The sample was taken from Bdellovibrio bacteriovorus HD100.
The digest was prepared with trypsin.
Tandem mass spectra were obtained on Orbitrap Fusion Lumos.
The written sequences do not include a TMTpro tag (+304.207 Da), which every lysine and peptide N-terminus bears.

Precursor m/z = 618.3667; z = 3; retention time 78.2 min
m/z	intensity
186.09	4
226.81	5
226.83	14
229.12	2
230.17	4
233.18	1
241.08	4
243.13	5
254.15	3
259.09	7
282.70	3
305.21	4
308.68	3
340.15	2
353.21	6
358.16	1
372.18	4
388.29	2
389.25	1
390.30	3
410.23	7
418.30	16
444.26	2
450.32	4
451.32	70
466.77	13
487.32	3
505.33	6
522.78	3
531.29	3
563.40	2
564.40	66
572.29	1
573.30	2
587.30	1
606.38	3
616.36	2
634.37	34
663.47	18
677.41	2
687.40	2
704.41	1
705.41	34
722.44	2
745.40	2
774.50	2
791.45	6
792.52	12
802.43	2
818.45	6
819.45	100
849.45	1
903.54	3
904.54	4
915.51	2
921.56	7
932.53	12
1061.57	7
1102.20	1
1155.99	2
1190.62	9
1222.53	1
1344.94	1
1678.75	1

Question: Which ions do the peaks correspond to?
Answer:
451.32 y1 +K
564.40 y2 +I
282.70 y2²⁺
663.47 y3 +V
792.52 y4 +E
921.56 y5 +E
418.30 b1 +I
505.33 b2 +S
634.37 b3 +E
705.41 b4 +A
819.45 b5 +N
932.53 b6 +I
1061.57 b7 +E
1190.62 b8 +E
774.50 y4-H2O
903.54 y5-H2O
487.32 b2-H2O
616.36 b3-H2O
687.40 b4-H2O
802.43 b5-NH3
915.51 b6-NH3
390.30 a1
606.38 a3
677.41 a4
791.45 a5
904.54 a6
186.09 internal AN
229.12 internal EV
241.08 internal EE-H2O
243.13 internal IE
259.09 internal EE
340.15 internal EEV-H2O
358.16 internal EEV
372.18 internal IEE
305.21 tag ion

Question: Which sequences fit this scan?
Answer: ISEANIEEVIK
P(correct): 0.99